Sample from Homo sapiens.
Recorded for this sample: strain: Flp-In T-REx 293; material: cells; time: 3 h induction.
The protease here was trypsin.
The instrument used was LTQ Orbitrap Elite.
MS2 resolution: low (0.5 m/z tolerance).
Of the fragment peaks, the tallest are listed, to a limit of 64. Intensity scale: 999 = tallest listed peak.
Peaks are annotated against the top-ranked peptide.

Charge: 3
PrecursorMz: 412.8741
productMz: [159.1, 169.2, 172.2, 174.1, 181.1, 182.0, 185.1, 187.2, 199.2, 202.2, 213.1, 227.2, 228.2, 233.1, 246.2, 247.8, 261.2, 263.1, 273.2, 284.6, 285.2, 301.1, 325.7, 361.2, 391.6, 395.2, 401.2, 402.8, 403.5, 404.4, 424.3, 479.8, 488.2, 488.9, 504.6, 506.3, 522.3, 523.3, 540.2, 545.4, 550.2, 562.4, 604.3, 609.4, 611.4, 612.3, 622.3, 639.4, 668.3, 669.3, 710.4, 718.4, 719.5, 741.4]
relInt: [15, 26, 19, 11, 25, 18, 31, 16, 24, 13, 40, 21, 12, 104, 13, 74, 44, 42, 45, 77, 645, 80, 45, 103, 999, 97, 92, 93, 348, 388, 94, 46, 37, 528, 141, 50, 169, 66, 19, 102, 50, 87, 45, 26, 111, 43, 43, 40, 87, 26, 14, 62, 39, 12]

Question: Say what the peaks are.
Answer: 181.1: y1+ +R[Label:13C(6)], 285.2: y4++ +PER[Label:13C(6)], 424.3: y6++ +YD, 488.9: y7++ +E, 545.4: y8++ +I, 261.2: b2+ +M[Oxidation]I, 668.3: b5+ +EYD, 233.1: a2+, 669.3: b5+ isotope

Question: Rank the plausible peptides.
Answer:
#1 M[Oxidation]IEYDPER[Label:13C(6)]R[Label:13C(6)] (99%)

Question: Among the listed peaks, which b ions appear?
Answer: b2 and b5.